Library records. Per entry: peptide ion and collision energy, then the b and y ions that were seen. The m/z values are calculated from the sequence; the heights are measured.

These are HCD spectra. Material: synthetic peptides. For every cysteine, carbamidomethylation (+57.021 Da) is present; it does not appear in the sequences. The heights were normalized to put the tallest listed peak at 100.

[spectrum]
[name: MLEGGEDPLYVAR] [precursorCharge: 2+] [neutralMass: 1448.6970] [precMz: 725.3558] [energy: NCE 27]
Product m/z, norm. int. [%], ion
175.119, 11, y1
245.132, 75, b2
246.156, 21, y2
345.224, 24, y3
359.716, 8, y6²⁺
374.174, 27, b3
417.229, 4, y7²⁺
431.196, 4, b4
508.288, 20, y4
538.772, 3, y10²⁺
603.293, 12, y11²⁺
617.260, 4, b6
621.372, 4, y5
659.836, 13, y12²⁺
718.425, 97, y6
732.287, 8, b7
833.452, 38, y7
962.494, 13, y8
1019.516, 30, y9
1076.537, 100, y10
1205.580, 96, y11
1318.664, 7, y12

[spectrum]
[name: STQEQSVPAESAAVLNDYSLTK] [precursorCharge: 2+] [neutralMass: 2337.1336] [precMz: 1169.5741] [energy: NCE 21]
Product m/z, norm. int. [%], ion
248.160, 3, y2
361.245, 1, y3
446.188, 5, b4
448.277, 3, y4
574.247, 9, b5
611.340, 2, y5
661.279, 8, b6
760.347, 38, b7
789.904, 1, y15²⁺
840.410, 8, y7
857.400, 1, b8
928.437, 2, b9
953.494, 16, y8
1011.505, 2, y19²⁺
1052.562, 5, y9
1057.480, 3, b10
1123.599, 6, y10
1144.512, 1, b11
1194.636, 3, y11
1215.549, 2, b12
1281.668, 7, y12
1286.586, 3, b13
1385.654, 6, b14
1410.711, 3, y13
1481.748, 2, y14
1578.801, 100, y15
1677.869, 6, y16
1764.901, 4, y17
1892.960, 1, y18

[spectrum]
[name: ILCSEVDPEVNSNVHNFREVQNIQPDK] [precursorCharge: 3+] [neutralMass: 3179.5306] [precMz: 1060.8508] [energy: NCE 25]
Product m/z, norm. int. [%], ion
147.113, 1, y1
227.175, 10, b2
359.193, 11, y3
387.206, 19, b3
474.238, 2, b4
487.251, 2, y4
603.281, 10, b5
687.362, 1, y11²⁺
702.349, 11, b6
744.384, 2, y12²⁺
812.913, 2, y13²⁺
817.376, 18, b7
914.429, 1, b8
919.469, 2, y15²⁺
962.985, 2, y16²⁺
1020.006, 12, y17²⁺
1043.471, 5, b9
1069.541, 6, y18²⁺
1070.548, 2, y9
1134.062, 2, y19²⁺
1142.540, 2, b10
1182.588, 100, y20²⁺
1240.102, 50, y21²⁺
1289.636, 26, y22²⁺
1291.109, 7, b22²⁺
1347.651, 2, b23²⁺
1354.157, 10, y23²⁺
1397.673, 23, y24²⁺
1411.680, 5, b24²⁺
1477.688, 12, y25²⁺
1517.720, 1, b26²⁺